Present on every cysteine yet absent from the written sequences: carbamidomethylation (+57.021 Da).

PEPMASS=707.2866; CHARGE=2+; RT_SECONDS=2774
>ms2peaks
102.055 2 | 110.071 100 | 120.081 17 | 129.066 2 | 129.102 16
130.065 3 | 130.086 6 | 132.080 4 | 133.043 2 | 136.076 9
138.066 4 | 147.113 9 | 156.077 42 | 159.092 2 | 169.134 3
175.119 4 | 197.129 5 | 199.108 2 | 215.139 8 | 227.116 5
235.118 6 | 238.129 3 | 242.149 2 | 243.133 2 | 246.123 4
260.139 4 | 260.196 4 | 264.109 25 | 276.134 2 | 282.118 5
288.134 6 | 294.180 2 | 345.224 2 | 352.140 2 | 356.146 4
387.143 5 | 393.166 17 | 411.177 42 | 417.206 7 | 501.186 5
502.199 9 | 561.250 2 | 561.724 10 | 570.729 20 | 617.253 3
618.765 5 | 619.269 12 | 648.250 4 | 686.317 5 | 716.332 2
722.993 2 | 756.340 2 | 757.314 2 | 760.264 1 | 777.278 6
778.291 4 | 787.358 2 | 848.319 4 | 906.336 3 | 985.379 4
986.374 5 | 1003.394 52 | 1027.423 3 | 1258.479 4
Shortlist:
  SWHPEEFNCAH: very high
PTMs: only the fixed ones
Calculated mass: 1412.5568 Da
Error: +1.3 ppm
Share of listed intensity explained: 69%
Protein match: PDZ and LIM domain protein 5 (PDLIM5, Q96HC4)
Taxon: Homo sapiens
Precursor neutral mass: 1412.559 Da
Order taken from the database: S1-W2
Labelled peaks: 102.055 immonium E | 110.071 immonium H | 120.081 immonium F | 133.043 immonium C(cam) | 138.066 y1-H2O | 156.077 y1 | 159.092 immonium W | 227.116 y2 | 235.118 internal HP | 246.123 a2 | 356.146 internal PEE | 387.143 y3 | 393.166 b3-H2O | 411.177 b3 | 501.186 y4 | 502.199 y8++ | 561.724 y9-H2O++ | 570.729 y9++ | 617.253 internal PEEFN | 619.269 b5-H2O | 648.250 y5 | 760.264 y6-NH3 | 906.336 y7 | 985.379 y8-H2O | 986.374 y8-NH3 | 1003.394 y8 | 1027.423 b8 | 1258.479 b10

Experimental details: Organism: Homo sapiens. The sample: strain: LoVo. Fragmentation was done with HCD.